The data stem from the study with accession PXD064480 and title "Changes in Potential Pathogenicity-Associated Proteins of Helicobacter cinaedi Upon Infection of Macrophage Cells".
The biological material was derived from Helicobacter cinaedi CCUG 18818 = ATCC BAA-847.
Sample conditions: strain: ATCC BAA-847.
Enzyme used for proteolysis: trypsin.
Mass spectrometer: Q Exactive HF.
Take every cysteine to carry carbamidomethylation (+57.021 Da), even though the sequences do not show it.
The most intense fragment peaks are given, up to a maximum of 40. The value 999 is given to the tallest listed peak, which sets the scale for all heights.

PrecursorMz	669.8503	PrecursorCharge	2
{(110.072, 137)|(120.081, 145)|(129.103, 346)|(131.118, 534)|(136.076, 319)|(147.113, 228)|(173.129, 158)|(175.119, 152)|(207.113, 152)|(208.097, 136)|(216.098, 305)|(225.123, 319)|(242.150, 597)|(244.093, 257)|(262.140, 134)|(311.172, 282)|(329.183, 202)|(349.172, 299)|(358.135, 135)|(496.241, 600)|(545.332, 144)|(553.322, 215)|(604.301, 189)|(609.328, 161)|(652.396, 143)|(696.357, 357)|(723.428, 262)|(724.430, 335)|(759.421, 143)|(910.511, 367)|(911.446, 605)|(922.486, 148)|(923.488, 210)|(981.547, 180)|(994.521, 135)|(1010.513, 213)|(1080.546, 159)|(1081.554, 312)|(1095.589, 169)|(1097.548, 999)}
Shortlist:
1) IQSVSQSIFSDK 99%
Mods: none; Elemental formula: C58H95N15O21; Precursor error: +2.5 ppm; Matched intensity: 55%; Backbone bonds with an ion: 9 of 11; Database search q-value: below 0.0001; Taxon: Helicobacter cinaedi; Order taken from the database: I1-Q2, S5-Q6
Fragment assignments: 120.081 -> immonium F | 129.103 -> y1-H2O | 147.113 -> y1 | 216.098 -> internal QS | 225.123 -> b2-NH3 | 242.150 -> b2 | 262.140 -> y2 | 311.172 -> b3-H2O | 329.183 -> b3 | 349.172 -> y3 | 496.241 -> y4 | 604.301 -> y11-H2O++ | 609.328 -> y5 | 696.357 -> y6 | 911.446 -> y8 | 1010.513 -> y9 | 1097.548 -> y10